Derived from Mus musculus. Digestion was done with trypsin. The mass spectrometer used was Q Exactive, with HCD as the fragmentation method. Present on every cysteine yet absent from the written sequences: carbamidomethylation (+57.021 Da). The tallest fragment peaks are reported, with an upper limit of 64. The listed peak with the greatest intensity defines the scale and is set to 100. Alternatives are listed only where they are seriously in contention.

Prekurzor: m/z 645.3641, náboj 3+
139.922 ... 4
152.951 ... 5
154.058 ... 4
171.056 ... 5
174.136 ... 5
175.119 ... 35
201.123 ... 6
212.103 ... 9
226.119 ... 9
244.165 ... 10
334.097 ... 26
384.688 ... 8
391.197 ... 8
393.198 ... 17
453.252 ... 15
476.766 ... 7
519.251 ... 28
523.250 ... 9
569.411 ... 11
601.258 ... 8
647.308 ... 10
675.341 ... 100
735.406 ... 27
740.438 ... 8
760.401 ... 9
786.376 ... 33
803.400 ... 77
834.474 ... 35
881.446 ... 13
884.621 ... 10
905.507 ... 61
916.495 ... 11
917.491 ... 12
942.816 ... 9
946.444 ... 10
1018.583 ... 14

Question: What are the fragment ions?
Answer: 175.119 y1, 391.197 y3, 519.251 y4, 675.341 y6, 803.400 y7, 916.495 y8, 735.406 b7, 834.474 b8, 905.507 b9, 1018.583 b10, 786.376 y7-17, 393.198 y7-18^2+, 226.119 int. PQ, 523.250 int. PQPEA, 917.491 y8 13C

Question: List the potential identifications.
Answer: LPQPEAVVALLQGVQTDR, probability 99%

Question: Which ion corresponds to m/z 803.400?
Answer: Peak at m/z 803.400, assigned y7: the last 7 residues (QGVQTDR), charge 1+.